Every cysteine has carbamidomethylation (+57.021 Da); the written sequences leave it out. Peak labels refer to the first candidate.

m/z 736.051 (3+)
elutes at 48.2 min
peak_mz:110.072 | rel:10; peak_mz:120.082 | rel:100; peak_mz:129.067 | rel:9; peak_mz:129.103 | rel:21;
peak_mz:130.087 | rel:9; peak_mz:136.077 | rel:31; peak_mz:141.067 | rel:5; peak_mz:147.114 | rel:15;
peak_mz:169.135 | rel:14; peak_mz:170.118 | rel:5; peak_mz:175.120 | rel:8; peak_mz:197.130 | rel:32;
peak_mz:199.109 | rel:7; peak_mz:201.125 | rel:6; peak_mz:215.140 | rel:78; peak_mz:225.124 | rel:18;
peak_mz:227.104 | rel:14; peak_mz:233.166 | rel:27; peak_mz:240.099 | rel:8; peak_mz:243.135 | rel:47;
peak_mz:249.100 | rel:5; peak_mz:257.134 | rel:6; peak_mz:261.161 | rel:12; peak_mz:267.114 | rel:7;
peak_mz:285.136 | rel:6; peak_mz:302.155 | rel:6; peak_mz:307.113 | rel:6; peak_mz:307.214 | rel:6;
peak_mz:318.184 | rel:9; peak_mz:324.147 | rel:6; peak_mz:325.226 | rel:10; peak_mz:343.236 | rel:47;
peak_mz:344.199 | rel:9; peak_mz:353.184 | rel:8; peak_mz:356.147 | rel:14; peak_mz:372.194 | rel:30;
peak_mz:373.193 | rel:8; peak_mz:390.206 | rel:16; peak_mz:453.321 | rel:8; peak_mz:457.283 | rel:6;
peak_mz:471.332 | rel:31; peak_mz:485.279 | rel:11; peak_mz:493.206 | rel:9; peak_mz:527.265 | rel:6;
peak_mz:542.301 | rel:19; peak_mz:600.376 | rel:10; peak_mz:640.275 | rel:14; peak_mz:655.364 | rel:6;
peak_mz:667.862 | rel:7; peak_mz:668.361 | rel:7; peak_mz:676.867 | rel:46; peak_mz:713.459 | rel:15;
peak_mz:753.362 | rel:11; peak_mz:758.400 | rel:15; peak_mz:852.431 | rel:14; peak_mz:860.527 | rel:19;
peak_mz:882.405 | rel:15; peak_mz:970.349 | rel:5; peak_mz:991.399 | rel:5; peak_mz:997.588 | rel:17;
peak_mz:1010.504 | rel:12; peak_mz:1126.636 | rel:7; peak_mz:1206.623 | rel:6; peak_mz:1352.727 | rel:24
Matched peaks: imm H = 110.072, imm F = 120.082, y1-H2O = 129.103, y1-NH3 = 130.087, imm Y = 136.077, y1 = 147.114, PV-CO internal = 169.135, PV internal = 197.130, PE-CO internal = 199.109, a2 = 215.140, b2-H2O = 225.124, PE internal = 227.104, LF-CO internal = 233.166, b2 = 243.135, LF internal = 261.161, HF internal = 285.136, LGM internal = 302.155, FLG internal = 318.184, y3-H2O = 325.226, y3 = 343.236, PEE internal = 356.147, b3-H2O = 372.194, b3 = 390.206, y4-H2O = 453.321, y4 = 471.332, b4-H2O = 485.279, PEEH internal = 493.206, EHFI internal = 527.265, b5-H2O = 542.301, y5 = 600.376, PEEHF internal = 640.275, y11-H2O^2 = 667.862, y11-NH3^2 = 668.361, y11^2 = 676.867, y6 = 713.459, PEEHFI internal = 753.362, y12^2 = 758.400, y14^2 = 852.431, y7 = 860.527, y8 = 997.588, y9 = 1126.636, y11 = 1352.727
Leading candidate: ELFLGMYPEEHFIEKPVK
How sure: 0.99
Lower-ranked matches: none
PTMs: none; Matched intensity: 85%; Source protein: Polyunsaturated fatty acid 5-lipoxygenase (ALOX5, P09917); Protein positions: 615-632; Protein's organism: Homo sapiens; Measured neutral mass: 2205.131 Da; Order not fixed by the main ion series: E1-L2, G5-M6, P8-E9, P16-V17

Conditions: The sample was prepared from Homo sapiens. Precursors were fragmented using HCD.